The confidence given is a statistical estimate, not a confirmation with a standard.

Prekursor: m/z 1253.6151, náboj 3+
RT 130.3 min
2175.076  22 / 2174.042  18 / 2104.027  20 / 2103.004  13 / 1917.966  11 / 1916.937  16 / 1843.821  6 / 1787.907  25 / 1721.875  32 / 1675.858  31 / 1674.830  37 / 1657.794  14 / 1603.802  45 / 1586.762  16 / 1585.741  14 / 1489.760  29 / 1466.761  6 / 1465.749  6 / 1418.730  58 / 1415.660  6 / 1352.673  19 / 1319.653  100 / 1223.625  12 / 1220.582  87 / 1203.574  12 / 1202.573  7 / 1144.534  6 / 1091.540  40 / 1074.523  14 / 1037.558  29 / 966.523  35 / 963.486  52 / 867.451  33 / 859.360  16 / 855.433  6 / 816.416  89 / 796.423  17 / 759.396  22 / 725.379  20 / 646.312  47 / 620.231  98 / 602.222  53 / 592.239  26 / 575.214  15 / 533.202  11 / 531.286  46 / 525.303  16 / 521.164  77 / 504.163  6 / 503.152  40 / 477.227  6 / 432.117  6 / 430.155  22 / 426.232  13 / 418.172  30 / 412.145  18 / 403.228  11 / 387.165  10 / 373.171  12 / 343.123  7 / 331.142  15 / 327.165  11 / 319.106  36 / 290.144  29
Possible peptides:
1. SDSC[Carbamidomethyl]AVPAASVVAEAAVAWEIANAVVEQFGLDQIDR (confidence 99%)
Monoisotopic mass: 3757.8258 Da | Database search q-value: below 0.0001 | From protein: Chorismate synthase (aroC, P31104) | Protein's organism: Bacillus subtilis
Fragment assignments:
  290.14 y2
  319.11 SC[Carbamidomethyl]A internal
  327.17 PAAS internal
  331.14 C[Carbamidomethyl]AV internal
  387.17 AWE internal
  403.23 y3
  418.17 SC[Carbamidomethyl]AV internal
  426.23 PAASV internal
  432.12 b4-H2O
  503.15 b5-H2O
  521.16 b5
  525.30 PAASVV internal
  531.29 y4
  592.24 a6
  602.22 b6-H2O
  620.23 b6
  646.31 y5
  759.40 y6
  816.42 y7
  859.36 b9
  963.49 y8
  1074.52 y9-NH3
  1091.54 y9
  1144.53 b12
  1202.57 y10-H2O
  1220.58 y10
  1319.65 y11
  1418.73 y12
  1489.76 y13
  1585.74 b17
  1586.76 y14-NH3
  1603.80 y14
  1657.79 y15-NH3
  1674.83 y15
  1787.91 y16

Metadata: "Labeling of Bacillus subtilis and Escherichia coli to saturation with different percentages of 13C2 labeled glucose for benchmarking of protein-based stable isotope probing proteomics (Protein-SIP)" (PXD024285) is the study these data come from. The study covers Escherichia coli and Bacillus subtilis subsp. subtilis 6051-HGW. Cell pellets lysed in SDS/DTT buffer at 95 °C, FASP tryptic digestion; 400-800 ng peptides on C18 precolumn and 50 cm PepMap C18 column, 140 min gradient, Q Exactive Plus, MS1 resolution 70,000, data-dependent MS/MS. Sample conditions: strain: ATCC 6051; material: cells; medium: Bacillus minimal medium with glucose; treatment: glucose-2-13C labeling; dose: 0% 13C2 glucose (natural abundance). The sample was digested using trypsin. How were the spectra acquired? On Q Exactive Plus, using HCD.